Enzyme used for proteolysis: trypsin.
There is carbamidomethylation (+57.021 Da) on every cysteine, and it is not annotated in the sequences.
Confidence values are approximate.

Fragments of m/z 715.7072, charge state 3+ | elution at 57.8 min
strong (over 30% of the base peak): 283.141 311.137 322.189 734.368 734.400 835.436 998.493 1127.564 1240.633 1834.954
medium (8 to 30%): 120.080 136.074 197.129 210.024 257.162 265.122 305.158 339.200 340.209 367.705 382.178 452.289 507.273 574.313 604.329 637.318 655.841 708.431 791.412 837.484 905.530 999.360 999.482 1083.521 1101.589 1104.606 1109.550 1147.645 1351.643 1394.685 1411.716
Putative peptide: FYAGKPLQIEYTPVTDFR (0.90)
Modified residues: none
Molecular formula: C102H149N23O28
Precursor mass error: +2.6 ppm
Precursor neutral mass: 2144.100 Da
Residues the ladder does not order: F1-Y2, G4-Q8, I9-E10, V14-D16, F17-R18
Fragment matches: 322.189 (y2); 637.318 (y5); 835.436 (y7); 998.493 (y8); 1240.633 (y10); 1834.954 (y16); 311.137 (b2); 382.178 (b3); 574.313 (b10++); 655.841 (b11++); 1411.716 (b12); 305.158 (y2-NH3); 1351.643 (y11-NH3); 1394.685 (b12-NH3); 283.141 (a2); 197.129 (internal PV); 257.162 (internal AGK); 339.200 (internal PLQ); 452.289 (internal PLQI); 120.080 (imm(F)); 136.074 (imm(Y))